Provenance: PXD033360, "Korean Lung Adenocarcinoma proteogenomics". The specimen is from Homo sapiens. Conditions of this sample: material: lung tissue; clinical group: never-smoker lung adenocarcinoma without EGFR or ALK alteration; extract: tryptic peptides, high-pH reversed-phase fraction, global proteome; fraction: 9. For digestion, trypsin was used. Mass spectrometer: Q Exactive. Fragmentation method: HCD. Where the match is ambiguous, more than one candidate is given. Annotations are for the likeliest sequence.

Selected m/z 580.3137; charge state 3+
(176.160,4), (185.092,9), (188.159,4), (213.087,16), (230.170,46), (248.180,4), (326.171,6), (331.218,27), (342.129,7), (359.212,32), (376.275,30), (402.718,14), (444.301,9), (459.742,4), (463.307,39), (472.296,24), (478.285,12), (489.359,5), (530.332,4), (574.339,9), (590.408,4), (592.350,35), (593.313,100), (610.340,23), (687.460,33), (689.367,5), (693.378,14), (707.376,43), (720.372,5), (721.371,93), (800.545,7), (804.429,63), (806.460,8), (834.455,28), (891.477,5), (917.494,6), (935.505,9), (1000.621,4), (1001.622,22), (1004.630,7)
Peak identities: 185.09: int. PD-28 | 213.09: int. PD | 230.17: intact tag | 331.22: b(1) | 342.13: int. PDE | 376.28: y(1) | 402.72: y(5)^2+ | 463.31: y(2) | 478.29: b(2) | 574.34: y(3)-18 | 592.35: y(3) | 593.31: b(3) | 689.37: y(4)-18 | 693.38: a(4) | 707.38: y(4) | 721.37: b(4) | 804.43: y(5) | 806.46: a(5) | 834.46: b(5) | 917.49: b(6)-18 | 935.51: b(6)
Putative peptide: [+229.1629]-TFDQLTPDESK[+229.1629] (confidence 99%)
Modifications: a TMT 6/10/11-plex tag on the N-terminus and a TMT 6/10/11-plex tag on K11 | Monoisotopic mass: 1737.9191 Da | Intensity explained: 75% | Cleavages seen: 10 of 10 | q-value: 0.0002 | Protein's organism: Homo sapiens | Precursor neutral mass: 1737.919 Da | Order not fixed by the main ion series: none